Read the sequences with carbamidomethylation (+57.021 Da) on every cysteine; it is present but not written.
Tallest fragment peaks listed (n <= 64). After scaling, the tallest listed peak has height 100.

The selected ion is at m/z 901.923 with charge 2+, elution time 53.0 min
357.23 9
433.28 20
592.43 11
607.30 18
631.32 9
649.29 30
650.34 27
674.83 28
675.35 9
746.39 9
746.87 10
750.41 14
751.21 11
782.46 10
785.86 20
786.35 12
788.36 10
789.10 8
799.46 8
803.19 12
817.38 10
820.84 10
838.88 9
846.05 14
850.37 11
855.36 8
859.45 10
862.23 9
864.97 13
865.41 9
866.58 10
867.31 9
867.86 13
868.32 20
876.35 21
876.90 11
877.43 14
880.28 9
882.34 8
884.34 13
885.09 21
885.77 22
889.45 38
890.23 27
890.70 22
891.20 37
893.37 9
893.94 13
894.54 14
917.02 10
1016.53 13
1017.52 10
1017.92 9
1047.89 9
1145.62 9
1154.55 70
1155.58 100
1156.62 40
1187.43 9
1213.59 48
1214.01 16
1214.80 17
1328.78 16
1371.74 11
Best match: KDYEIPQFSFDGSNR
Est. probability: 90%
Monoisotopic mass: 1801.8271 Da; Explained intensity: 13%; Bond coverage: 4 of 14
Peak identities:
433.28 y4
631.32 b5-H2O
649.29 b5
746.39 b6
782.46 y7
1154.55 y10

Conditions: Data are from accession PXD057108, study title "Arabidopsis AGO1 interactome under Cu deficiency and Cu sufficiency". organism=Arabidopsis thaliana. The sample: strain: Col-0; material: seedlings; time: 12 days growth; extract: Strep-Tactin affinity purification of TST-AGO1 complexes. Protein cleavage by trypsin. Acquired on Orbitrap Fusion with CID. Fragments were measured at unit resolution, so match them within 0.5 m/z.